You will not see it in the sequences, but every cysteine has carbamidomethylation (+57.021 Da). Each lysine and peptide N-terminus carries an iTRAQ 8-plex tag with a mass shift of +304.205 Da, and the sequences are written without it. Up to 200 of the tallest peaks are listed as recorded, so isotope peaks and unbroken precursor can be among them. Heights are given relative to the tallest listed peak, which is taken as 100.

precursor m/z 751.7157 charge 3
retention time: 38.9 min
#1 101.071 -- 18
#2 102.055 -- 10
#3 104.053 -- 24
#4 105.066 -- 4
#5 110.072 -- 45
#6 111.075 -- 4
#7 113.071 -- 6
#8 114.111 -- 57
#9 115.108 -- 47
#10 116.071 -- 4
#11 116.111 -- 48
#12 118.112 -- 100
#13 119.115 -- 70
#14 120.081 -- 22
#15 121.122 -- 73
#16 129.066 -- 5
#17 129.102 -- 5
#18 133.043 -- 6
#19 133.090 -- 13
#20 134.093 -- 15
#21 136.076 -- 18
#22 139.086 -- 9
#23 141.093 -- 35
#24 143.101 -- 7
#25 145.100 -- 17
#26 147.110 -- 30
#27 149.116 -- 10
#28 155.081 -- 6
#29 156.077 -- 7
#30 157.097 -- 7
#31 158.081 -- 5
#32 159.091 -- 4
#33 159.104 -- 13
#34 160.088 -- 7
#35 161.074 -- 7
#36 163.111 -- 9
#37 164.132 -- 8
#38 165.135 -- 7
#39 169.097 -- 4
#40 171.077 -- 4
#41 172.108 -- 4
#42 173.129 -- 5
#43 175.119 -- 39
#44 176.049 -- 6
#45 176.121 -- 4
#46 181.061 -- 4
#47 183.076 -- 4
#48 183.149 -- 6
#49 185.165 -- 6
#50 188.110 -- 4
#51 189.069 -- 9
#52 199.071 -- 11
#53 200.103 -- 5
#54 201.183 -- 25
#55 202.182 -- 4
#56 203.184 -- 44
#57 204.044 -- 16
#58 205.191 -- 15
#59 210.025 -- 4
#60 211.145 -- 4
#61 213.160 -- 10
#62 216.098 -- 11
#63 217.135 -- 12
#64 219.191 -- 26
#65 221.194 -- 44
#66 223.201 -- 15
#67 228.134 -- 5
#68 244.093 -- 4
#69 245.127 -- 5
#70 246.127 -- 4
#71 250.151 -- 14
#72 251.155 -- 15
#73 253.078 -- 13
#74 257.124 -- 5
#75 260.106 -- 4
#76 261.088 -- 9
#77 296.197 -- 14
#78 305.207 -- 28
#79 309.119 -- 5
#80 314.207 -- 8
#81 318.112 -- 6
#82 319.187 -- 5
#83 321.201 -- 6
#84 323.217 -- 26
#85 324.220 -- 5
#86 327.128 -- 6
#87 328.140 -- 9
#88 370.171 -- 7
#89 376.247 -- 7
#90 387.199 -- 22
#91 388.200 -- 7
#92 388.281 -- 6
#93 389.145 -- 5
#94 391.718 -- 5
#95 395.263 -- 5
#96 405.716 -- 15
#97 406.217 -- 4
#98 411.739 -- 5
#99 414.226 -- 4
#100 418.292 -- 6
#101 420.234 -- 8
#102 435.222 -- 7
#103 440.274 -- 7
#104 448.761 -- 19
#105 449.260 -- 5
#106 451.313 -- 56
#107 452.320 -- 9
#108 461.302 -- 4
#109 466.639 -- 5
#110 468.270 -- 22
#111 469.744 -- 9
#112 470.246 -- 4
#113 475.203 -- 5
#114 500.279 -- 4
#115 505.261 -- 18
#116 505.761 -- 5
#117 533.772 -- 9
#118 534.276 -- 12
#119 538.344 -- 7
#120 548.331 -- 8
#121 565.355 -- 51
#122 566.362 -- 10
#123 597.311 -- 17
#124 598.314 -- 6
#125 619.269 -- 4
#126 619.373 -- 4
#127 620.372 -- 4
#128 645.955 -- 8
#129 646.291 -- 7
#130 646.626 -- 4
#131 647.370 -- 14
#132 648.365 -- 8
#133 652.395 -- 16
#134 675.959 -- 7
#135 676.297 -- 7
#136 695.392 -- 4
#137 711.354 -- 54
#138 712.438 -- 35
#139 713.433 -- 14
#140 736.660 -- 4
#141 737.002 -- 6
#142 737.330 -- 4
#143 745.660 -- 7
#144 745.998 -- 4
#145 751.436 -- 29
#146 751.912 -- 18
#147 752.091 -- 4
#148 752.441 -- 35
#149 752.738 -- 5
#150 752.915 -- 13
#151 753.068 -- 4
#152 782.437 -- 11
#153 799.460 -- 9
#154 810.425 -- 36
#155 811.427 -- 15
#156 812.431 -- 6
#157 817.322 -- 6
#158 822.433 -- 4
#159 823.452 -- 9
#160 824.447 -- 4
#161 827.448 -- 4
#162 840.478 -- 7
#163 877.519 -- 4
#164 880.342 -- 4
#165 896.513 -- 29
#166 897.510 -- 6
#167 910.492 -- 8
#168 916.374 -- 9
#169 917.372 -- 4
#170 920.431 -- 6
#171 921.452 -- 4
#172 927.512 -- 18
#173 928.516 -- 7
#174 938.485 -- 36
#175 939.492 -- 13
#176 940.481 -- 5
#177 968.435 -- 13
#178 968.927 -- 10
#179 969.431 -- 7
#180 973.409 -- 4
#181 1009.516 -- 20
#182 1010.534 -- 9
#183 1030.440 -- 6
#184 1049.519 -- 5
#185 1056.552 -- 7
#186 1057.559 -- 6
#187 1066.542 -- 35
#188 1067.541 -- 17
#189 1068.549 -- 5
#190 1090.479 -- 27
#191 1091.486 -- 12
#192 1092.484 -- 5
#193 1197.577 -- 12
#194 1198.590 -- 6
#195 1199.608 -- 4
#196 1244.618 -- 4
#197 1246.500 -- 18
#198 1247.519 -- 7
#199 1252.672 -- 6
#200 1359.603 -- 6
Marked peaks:
451.313	y1
565.355	y2
840.478	y4
927.512	y5
1056.552	y6
1244.618	y8
468.270	b1
597.311	b2
711.354	b3
810.425	b4
938.485	b5
1009.516	b6
1066.542	b7
1197.577	b8
548.331	y2-NH3
695.392	y3-NH3
823.452	y4-NH3
910.492	y5-NH3
921.452	b5-NH3
1049.519	b7-NH3
440.274	a1
257.124	internal-QAG
260.106	internal-AGM
389.145	internal-AGME
101.071	Q immonium
102.055	E immonium
104.053	M immonium
136.076	Y immonium
305.207	cleaved tag
114.111	reporter ion
115.108	reporter ion
116.111	reporter ion
118.112	reporter ion
119.115	reporter ion
121.122	reporter ion
452.320	y1 M+1
566.362	y2 M+1
598.314	b2 M+1
811.427	b4 M+1
812.431	b4 M+2
928.516	y5 M+1
939.492	b5 M+1
1057.559	y6 M+1
1067.541	b7 M+1
1068.549	b7 M+2
1198.590	b8 M+1
Suggested sequence: YENVQAGMESQFNK
Posterior probability: 99%
Mods: only the fixed ones | Formula: C84[13C]14H153N25[15N]2O31S | Monoisotopic mass: 2252.1357 Da | Intensity explained: 40% | Bonds covered: 12 of 13 | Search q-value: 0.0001 | Specificity: one end was not made by the enzyme | Order not shown by the fragments: Q11-F12

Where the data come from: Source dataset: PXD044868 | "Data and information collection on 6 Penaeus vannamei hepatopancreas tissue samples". Sample source (organism): Penaeus vannamei. The sample: material: hepatopancreas; treatment: white spot syndrome virus infection; time: 12 h post infection. Protease used: trypsin. Data acquired on Q Exactive HF.